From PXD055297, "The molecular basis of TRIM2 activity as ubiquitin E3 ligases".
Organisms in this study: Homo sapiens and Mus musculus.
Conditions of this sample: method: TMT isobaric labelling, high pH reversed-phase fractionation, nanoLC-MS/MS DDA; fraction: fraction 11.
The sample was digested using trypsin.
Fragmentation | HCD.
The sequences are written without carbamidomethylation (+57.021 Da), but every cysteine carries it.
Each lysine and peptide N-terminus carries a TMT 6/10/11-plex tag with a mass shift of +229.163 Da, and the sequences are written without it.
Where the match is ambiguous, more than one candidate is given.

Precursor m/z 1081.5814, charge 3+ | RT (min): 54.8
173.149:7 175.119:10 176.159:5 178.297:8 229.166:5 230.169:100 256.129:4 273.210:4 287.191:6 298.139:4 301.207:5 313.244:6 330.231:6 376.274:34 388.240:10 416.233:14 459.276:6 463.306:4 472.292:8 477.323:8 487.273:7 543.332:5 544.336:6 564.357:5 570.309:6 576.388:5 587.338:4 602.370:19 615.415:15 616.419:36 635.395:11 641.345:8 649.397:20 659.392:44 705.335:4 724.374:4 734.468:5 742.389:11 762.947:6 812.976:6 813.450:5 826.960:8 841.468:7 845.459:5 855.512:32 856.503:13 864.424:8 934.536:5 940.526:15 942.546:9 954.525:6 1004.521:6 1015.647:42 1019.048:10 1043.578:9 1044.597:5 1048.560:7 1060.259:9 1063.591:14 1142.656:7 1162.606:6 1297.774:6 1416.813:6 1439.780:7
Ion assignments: 376.274 y1 +K; 602.370 y3 +PE; 659.392 y4 +G; 855.512 y6 +PV; 942.546 y7 +S; 1043.578 y8 +T; 1142.656 y9 +V; 1439.780 y12 +PAE; 287.191 b1 +G; 416.233 b2 +E; 487.273 b3 +A; 705.335 b5 +M(ox)A; 1004.521 b8 +TVV; 570.309 b4-CH4SO; 641.345 b5-CH4SO; 742.389 b6-CH4SO; 940.526 b8-CH4SO; 388.240 a2; 459.276 a3; 256.129 int. SPA; 298.139 int. PAE; 230.169 intact tag
Suggested sequence: GEAM(ox)ATVVKPEESPAEVTSPVGPEK
Probability correct: 99%
Explained intensity: 50%
Protein's organism: Mus musculus
Residues whose order the peaks leave open: M4-A5, T6-V8, K9-S13, P14-E16, P20-V21, P23-E24